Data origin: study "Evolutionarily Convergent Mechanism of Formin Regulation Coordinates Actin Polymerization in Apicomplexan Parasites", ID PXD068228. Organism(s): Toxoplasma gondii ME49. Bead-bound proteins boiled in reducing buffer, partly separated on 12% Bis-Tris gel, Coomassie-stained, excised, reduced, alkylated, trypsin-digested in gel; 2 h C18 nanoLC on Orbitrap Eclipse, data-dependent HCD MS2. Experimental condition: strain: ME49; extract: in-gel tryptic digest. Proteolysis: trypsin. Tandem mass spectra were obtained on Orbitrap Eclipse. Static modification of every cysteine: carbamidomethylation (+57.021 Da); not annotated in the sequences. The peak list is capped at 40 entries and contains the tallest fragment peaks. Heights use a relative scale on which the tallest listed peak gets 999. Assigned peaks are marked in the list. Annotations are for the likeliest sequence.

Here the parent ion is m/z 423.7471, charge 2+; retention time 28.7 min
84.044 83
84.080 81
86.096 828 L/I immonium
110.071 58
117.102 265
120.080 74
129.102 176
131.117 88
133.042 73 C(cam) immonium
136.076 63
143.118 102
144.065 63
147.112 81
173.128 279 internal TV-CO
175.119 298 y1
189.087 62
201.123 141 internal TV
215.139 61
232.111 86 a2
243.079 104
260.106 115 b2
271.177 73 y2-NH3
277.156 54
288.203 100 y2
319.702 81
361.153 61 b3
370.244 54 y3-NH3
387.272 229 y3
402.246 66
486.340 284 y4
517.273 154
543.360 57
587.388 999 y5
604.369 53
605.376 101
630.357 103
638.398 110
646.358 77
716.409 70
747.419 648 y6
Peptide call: VCTVVLR (confidence 0.99)
Mods: only the fixed ones; Molecular formula: C36H67N11O10S; Explained intensity: 65%; Backbone bonds with an ion: 6 of 6; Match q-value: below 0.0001; Residues whose order the peaks leave open: none